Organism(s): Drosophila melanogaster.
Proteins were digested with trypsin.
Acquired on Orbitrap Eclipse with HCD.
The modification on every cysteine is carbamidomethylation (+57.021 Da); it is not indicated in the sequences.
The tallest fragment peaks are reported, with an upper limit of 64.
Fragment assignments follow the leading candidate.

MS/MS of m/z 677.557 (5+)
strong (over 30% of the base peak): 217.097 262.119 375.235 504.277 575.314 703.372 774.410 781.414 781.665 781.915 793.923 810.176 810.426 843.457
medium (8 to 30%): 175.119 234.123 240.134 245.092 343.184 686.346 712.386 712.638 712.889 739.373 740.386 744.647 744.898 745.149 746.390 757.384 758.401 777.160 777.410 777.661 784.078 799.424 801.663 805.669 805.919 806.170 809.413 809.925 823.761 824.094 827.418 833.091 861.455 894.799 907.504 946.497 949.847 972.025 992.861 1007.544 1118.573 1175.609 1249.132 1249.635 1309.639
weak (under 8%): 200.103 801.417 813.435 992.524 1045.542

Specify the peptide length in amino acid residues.
30 amino acid residues.

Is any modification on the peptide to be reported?
None.

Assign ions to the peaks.
y1 +R (175.119); y3 +SL (375.235); y4 +E (504.277); y5 +A (575.314); y6 +Q (703.372); y7 +A (774.410); y14^2+ (758.401); y15^2+ +A (793.923); y16^2+ +V (843.457); y17^2+ +K (907.504); y18^2+ +E (972.025); y19^2+ +A (1007.544); y27^3+ (992.524); b2 +FN (262.119); b21^3+ (809.413); b22^2+ +A (1249.132); b22^3+ (833.091); y6-NH3 (686.346); y6-H2O^2+ (343.184); y7-NH3 (757.384); b2-NH3 (245.092); a2 (234.123); AQ internal (200.103); y27^3+ 13C (992.861); b22^2+ 13C (1249.635)

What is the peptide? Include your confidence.
FNFETGRIELYAEKVAARGLCAIAQAESLR
Est. probability: 99%

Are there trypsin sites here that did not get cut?
3, located after R7, K14 and R18.

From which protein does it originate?
Small ribosomal subunit protein uS3 (RpS3, Q06559), residues 79 to 108; it is shared, with other genes numbering 1.

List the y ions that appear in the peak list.
y1, y3, y4, y5, y6, y7, y14, y15, y16, y17, y18, y19 and y27.

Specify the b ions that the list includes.
b2, b21 and b22.